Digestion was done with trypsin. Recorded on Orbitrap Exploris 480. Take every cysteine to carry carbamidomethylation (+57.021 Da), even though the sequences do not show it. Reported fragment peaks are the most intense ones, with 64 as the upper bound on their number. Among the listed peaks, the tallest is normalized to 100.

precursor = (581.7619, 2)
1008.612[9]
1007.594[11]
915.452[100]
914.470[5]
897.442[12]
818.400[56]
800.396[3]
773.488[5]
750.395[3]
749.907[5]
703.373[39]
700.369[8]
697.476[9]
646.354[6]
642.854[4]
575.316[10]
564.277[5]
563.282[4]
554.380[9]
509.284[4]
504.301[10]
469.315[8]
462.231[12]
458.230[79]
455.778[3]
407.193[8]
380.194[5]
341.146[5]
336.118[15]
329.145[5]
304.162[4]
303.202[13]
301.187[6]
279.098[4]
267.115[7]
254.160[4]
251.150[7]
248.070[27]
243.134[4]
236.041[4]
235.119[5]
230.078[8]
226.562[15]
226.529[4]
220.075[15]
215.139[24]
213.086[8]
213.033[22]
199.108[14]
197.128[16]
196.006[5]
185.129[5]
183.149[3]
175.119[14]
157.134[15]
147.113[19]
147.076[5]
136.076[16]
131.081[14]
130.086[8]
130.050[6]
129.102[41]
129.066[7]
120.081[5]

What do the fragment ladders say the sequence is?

The precursor at m/z 581.7619 with charge 2+ has a neutral mass of 1161.509 Da.

y ladder, read from the C-terminal end, beginning with water plus a proton (19.018):
y1 175.119: +156.101 = R
y2 304.162: +129.043 = E
y4 462.231: +158.069 = maybe A + S, or G + T; order not shown
y5 575.316: +113.085 = L/I
y6 646.354: +71.038 = A
y7 703.373: +57.019 = G
y8 818.400: +115.027 = tentatively D
y9 915.452: +97.052 = P
Intact peptide (MH+) less the final y ion: 247.06 = maybe C(+57.02) + S; order not shown

What the steps support is (247.06 Da)P(115.027 Da)GAL(158.069 Da)ER; they leave the rest open. I and L are not distinguished.

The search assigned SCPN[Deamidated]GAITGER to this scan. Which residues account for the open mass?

247.06 Da is SC[Carbamidomethyl], whose residues add up to 247.063.
115.027 Da is N[Deamidated], whose residues add up to 115.027.
158.069 Da is TG, whose residues add up to 158.069.
Calculated mass 1161.508 Da; observed 1161.509 Da.

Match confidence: near certain
Identified fragments:
GA internal: 129.066
AI-CO internal: 157.134
y1+: 175.119
AI internal: 185.129
IT-H2O internal: 197.128
PN[Deamidated] internal: 213.086
IT internal: 215.139
a2+: 220.075
b2+: 248.070
y2+: 304.162
PN[Deamidated]GA internal: 341.146
y9++: 458.230
y4+: 462.231
y5+: 575.316
y6+: 646.354
y7+: 703.373
y8-H2O+: 800.396
y8+: 818.400
y9-H2O+: 897.442
y9+: 915.452